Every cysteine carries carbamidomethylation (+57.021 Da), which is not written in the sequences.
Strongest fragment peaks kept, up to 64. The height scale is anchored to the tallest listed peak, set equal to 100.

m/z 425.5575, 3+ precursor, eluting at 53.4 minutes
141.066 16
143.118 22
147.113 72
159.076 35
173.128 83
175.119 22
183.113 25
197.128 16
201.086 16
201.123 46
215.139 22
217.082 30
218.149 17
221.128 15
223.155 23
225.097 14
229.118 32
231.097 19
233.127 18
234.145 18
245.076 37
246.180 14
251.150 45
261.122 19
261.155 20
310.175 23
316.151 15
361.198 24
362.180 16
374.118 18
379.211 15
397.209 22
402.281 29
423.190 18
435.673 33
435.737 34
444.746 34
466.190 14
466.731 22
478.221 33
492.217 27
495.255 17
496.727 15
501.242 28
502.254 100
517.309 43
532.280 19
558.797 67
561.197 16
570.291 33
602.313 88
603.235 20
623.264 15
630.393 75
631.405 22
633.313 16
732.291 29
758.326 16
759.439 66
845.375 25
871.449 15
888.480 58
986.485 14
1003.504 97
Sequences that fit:
* ASLDEELDRVK (firm, 99%)
PTMs: none | Error: -0.6 ppm | Bonds covered: 10 of 10 | From protein: Stomatin-like protein 2, mitochondrial (STOML2, Q9UJZ1) | Position in protein: 344-354 | Observed mass: 1273.651 Da
What each peak is: 141.066 -> b2-H2O | 147.113 -> y1 | 159.076 -> b2 | 173.128 -> internal-SL-CO | 183.113 -> internal-SL-H2O | 201.123 -> internal-SL | 217.082 -> internal-DE-CO | 229.118 -> internal-LD | 245.076 -> internal-DE | 246.180 -> y2 | 316.151 -> internal-SLD | 374.118 -> internal-DEE | 402.281 -> y3 | 435.737 -> y7-H2O 2+ | 444.746 -> y7 2+ | 502.254 -> y8 2+ | 517.309 -> y4 | 558.797 -> y9 2+ | 602.313 -> y10 2+ | 630.393 -> y5 | 759.439 -> y6 | 871.449 -> y7-NH3 | 888.480 -> y7 | 986.485 -> y8-NH3 | 1003.504 -> y8

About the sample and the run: The origin of the sample is Homo sapiens. Experimental condition: strain: NB4; material: cells; medium: RPMI-1640; method: label-free nanoLC-MS/MS, Q Exactive, Top10 HCD. Precursors were fragmented using HCD.